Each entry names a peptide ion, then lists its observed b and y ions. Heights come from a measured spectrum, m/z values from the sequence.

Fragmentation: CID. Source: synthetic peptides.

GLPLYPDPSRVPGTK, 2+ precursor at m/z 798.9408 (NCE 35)
248.160; 2 <y2+> / 268.166; 28 <b3+> / 305.182; 7 <y3+> / 381.250; 42 <b4+>
402.235; 150 <y4+> / 421.248; 26 <y8++> / 478.762; 5 <y9++> / 501.303; 133 <y5+>
527.288; 55 <y10++> / 544.313; 291 <b5+> / 598.327; 47 <b11++> / 608.820; 142 <y11++>
641.366; 21 <b6+> / 646.854; 9 <b12++> / 657.404; 6 <y6+> / 665.362; 28 <y12++>
675.364; 8 <b13++> / 713.888; 1000 <y13++> / 725.888; 24 <b14++> / 756.393; 75 <b7+>
770.430; 205 <y14++> / 841.489; 603 <y8+> / 853.445; 4 <b8+> / 940.477; 5 <b9+>
956.516; 20 <y9+> / 1053.569; 978 <y10+> / 1096.579; 31 <b10+> / 1195.647; 208 <b11+>
1216.632; 104 <y11+> / 1292.700; 7 <b12+> / 1329.716; 22 <y12+> / 1349.721; 9 <b13+>
1426.769; 23 <y13+> / 1450.769; 35 <b14+>

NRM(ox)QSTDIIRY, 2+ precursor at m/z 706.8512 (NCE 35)
271.151; 37 <b2+> / 317.142; 15 <b5++> / 338.182; 40 <y2+> / 340.192; 6 <y5++>
418.187; 11 <b3+> / 425.180; 19 <b7++> / 434.232; 27 <y7++> / 451.266; 43 <y3+>
498.261; 16 <y8++> / 538.264; 12 <b9++> / 546.245; 24 <b4+> / 564.350; 1000 <y4+>
571.779; 23 <y9++> / 616.314; 260 <b10++> / 633.277; 34 <b5+> / 649.830; 20 <y10++>
679.377; 112 <y5+> / 734.325; 12 <b6+> / 780.425; 28 <y6+> / 849.352; 517 <b7+>
867.457; 56 <y7+> / 962.436; 64 <b8+> / 995.516; 39 <y8+> / 1075.520; 37 <b9+>
1142.551; 47 <y9+> / 1231.621; 4 <b10+>

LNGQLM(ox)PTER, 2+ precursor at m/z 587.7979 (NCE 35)
175.119; 10 <y1+> / 228.134; 62 <b2+> / 285.156; 36 <b3+> / 304.162; 19 <y2+>
325.152; 2 <y5++> / 381.694; 12 <y6++> / 405.209; 12 <y3+> / 413.214; 71 <b4+>
445.724; 64 <y7++> / 474.234; 97 <y8++> / 502.262; 1000 <y4+> / 526.298; 86 <b5+>
531.256; 109 <y9++> / 649.297; 485 <y5+> / 673.334; 220 <b6+> / 762.381; 386 <y6+>
770.387; 3 <b7+> / 871.434; 9 <b8+> / 890.440; 69 <y7+> / 947.461; 292 <y8+>
1000.477; 24 <b9+> / 1061.504; 10 <y9+>

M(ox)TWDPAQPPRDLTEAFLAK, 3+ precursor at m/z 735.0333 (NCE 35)
218.150; 1 <y2+> / 249.090; 30 <b2+> / 275.173; 2 <y5++> / 331.234; 4 <y3+>
390.219; 10 <y7++> / 435.170; 47 <b3+> / 478.302; 5 <y4+> / 504.274; 5 <y9++>
549.340; 18 <y5+> / 550.197; 96 <b4+> / 582.325; 12 <y10++> / 598.779; 8 <b10++>
647.249; 29 <b5+> / 656.293; 16 <b11++> / 678.382; 31 <y6+> / 679.377; 322 <y12++>
712.835; 67 <b12++> / 718.286; 53 <b6+> / 743.407; 23 <y13++> / 763.359; 5 <b13++>
778.925; 51 <y14++> / 779.430; 51 <y7+> / 827.880; 1000 <b14++> / 846.345; 79 <b7+>
863.399; 37 <b15++> / 884.965; 538 <y16++> / 892.514; 16 <y8+> / 936.933; 22 <b16++>
943.398; 5 <b8+> / 978.005; 535 <y17++> / 993.475; 13 <b17++> / 1007.541; 10 <y9+>
1028.529; 55 <y18++> / 1028.994; 43 <b18++> / 1163.642; 4 <y10+> / 1196.552; 2 <b10+>
1311.579; 1 <b11+> / 1357.747; 4 <y12+> / 1485.806; 1 <y13+> / 1525.710; 1 <b13+>
1556.843; 1 <y14+>

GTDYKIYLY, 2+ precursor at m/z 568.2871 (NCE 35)
182.081; 334 <y1+> / 274.103; 28 <b3+> / 283.134; 4 <b5++> / 295.165; 267 <y2+>
350.207; 8 <y5++> / 421.208; 23 <b7++> / 431.739; 2 <y6++> / 437.167; 96 <b4+>
458.229; 71 <y3+> / 477.750; 195 <b8++> / 489.253; 63 <y7++> / 571.313; 1 <y4+>
678.346; 119 <b6+> / 699.408; 141 <y5+> / 841.409; 401 <b7+> / 862.471; 112 <y6+>
954.493; 1000 <b8+> / 977.498; 221 <y7+> / 1078.546; 1 <y8+>

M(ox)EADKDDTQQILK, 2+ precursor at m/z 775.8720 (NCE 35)
260.197; 200 <y2+> / 277.085; 121 <b2+> / 348.122; 186 <b3+> / 373.281; 136 <y3+>
411.153; 14 <b7++> / 423.240; 4 <y7++> / 461.677; 20 <b8++> / 463.149; 311 <b4+>
501.340; 126 <y4+> / 525.706; 100 <b9++> / 544.801; 249 <y9++> / 589.735; 690 <b10++>
591.244; 106 <b5+> / 602.314; 112 <y10++> / 629.398; 235 <y5+> / 637.833; 909 <y11++>
646.277; 274 <b11++> / 702.354; 143 <y12++> / 702.819; 143 <b12++> / 706.271; 213 <b6+>
730.446; 988 <y6+> / 821.298; 496 <b7+> / 845.473; 496 <y7+> / 922.346; 87 <b8+>
960.500; 1000 <y8+> / 1050.404; 173 <b9+> / 1088.595; 650 <y9+> / 1178.463; 196 <b10+>
1203.622; 383 <y10+> / 1274.659; 314 <y11+> / 1291.547; 309 <b11+> / 1403.701; 18 <y12+>
1404.631; 185 <b12+>

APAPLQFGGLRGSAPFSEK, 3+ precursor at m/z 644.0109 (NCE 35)
182.097; 1 <y3++> / 240.134; 41 <b3+> / 276.155; 3 <y2+> / 304.158; 1 <y5++>
337.187; 2 <b4+> / 363.187; 3 <y3+> / 383.193; 1 <y7++> / 450.271; 7 <b5+>
489.754; 4 <y9++> / 510.256; 2 <y4+> / 546.296; 4 <y10++> / 554.817; 7 <b11++>
574.807; 8 <y11++> / 578.330; 9 <b6+> / 583.327; 3 <b12++> / 603.317; 25 <y12++>
607.309; 18 <y5+> / 662.362; 3 <b14++> / 676.852; 68 <y13++> / 678.346; 25 <y6+>
710.888; 1 <b15++> / 725.398; 4 <b7+> / 740.881; 118 <y14++> / 765.378; 2 <y7+>
782.420; 6 <b8+> / 784.423; 6 <b16++> / 797.423; 32 <y15++> / 822.399; 9 <y8+>
827.939; 3 <b17++> / 839.441; 4 <b9+> / 845.949; 1000 <y16++> / 881.468; 434 <y17++>
892.460; 20 <b18++> / 929.994; 35 <y18++> / 952.525; 1 <b10+> / 978.500; 1 <y9+>
1091.584; 1 <y10+> / 1108.626; 1 <b11+> / 1148.606; 1 <y11+> / 1165.648; 1 <b12+>
1205.627; 1 <y12+> / 1252.680; 1 <b13+> / 1323.717; 1 <b14+> / 1352.696; 1 <y13+>
1480.754; 1 <y14+>

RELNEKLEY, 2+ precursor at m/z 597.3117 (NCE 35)
182.081; 37 <y1+> / 286.151; 27 <b2+> / 311.124; 39 <y2+> / 385.711; 34 <b6++>
398.198; 13 <y6++> / 399.235; 77 <b3+> / 424.208; 71 <y3+> / 442.253; 313 <b7++>
506.775; 1000 <b8++> / 513.278; 110 <b4+> / 519.261; 2 <y8++> / 552.303; 79 <y4+>
642.321; 290 <b5+> / 681.345; 15 <y5+> / 770.416; 503 <b6+> / 795.388; 9 <y6+>
883.500; 422 <b7+> / 908.472; 13 <y7+> / 1012.542; 17 <b8+> / 1037.515; 16 <y8+>

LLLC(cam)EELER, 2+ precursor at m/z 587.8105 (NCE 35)
175.119; 21 <y1+> / 227.175; 317 <b2+> / 304.162; 78 <y2+> / 338.169; 3 <y5++>
340.259; 95 <b3+> / 417.246; 87 <y3+> / 418.184; 49 <y6++> / 474.726; 897 <y7++>
500.290; 55 <b4+> / 531.268; 84 <y8++> / 546.288; 99 <y4+> / 629.333; 33 <b5+>
675.331; 290 <y5+> / 758.375; 45 <b6+> / 835.361; 724 <y6+> / 871.459; 62 <b7+>
948.445; 1000 <y7+> / 1000.502; 69 <b8+> / 1061.530; 31 <y8+>

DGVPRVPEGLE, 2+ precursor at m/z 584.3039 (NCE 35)
173.056; 8 <b2+> / 261.145; 18 <y2+> / 263.143; 1 <b5++> / 272.124; 196 <b3+>
318.166; 13 <y3+> / 361.203; 3 <b7++> / 369.177; 4 <b4+> / 400.219; 1 <y7++>
425.725; 4 <b8++> / 447.209; 9 <y4+> / 448.745; 752 <y8++> / 454.235; 11 <b9++>
498.280; 31 <y9++> / 510.777; 474 <b10++> / 525.278; 51 <b5+> / 544.261; 199 <y5+>
624.346; 177 <b6+> / 643.330; 34 <y6+> / 721.399; 8 <b7+> / 799.431; 14 <y7+>
850.442; 43 <b8+> / 896.484; 1000 <y8+> / 907.463; 31 <b9+> / 995.552; 1 <y9+>
1020.547; 297 <b10+> / 1052.573; 1 <y10+>

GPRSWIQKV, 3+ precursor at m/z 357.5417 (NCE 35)
118.086; 95 <y1+> / 155.081; 75 <b2+> / 156.095; 17 <b3++> / 187.624; 52 <y3++>
244.166; 283 <y4++> / 246.181; 131 <y2+> / 292.651; 715 <b5++> / 311.183; 103 <b3+>
337.205; 41 <y5++> / 349.193; 636 <b6++> / 374.240; 1000 <y3+> / 398.215; 62 <b4+>
413.222; 44 <b7++> / 458.772; 155 <y7++> / 477.269; 117 <b8++> / 487.324; 824 <y4+>
507.298; 46 <y8++> / 584.294; 370 <b5+> / 673.403; 3 <y5+> / 697.378; 53 <b6+>
760.435; 1 <y6+> / 825.437; 22 <b7+>

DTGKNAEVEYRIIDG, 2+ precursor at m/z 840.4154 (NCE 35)
274.103; 3 <b3+> / 304.150; 4 <y3+> / 402.198; 24 <b4+> / 408.198; 4 <b8++>
417.234; 7 <y4+> / 433.224; 8 <y7++> / 482.759; 3 <y8++> / 516.241; 50 <b5+>
547.280; 5 <y9++> / 554.251; 11 <b10++> / 573.336; 98 <y5+> / 587.278; 46 <b6+>
632.302; 125 <b11++> / 688.844; 174 <b12++> / 703.867; 61 <y12++> / 716.321; 75 <b7+>
732.378; 175 <y13++> / 736.399; 404 <y6+> / 745.386; 524 <b13++> / 782.902; 750 <y14++>
802.899; 1000 <b14++> / 815.389; 86 <b8+> / 865.441; 233 <y7+> / 944.432; 94 <b9+>
964.510; 245 <y8+> / 1093.552; 188 <y9+> / 1107.495; 38 <b10+> / 1164.589; 216 <y10+>
1263.596; 27 <b11+> / 1278.632; 310 <y11+> / 1376.680; 16 <b12+> / 1406.727; 6 <y12+>
1463.749; 6 <y13+> / 1489.765; 1 <b13+>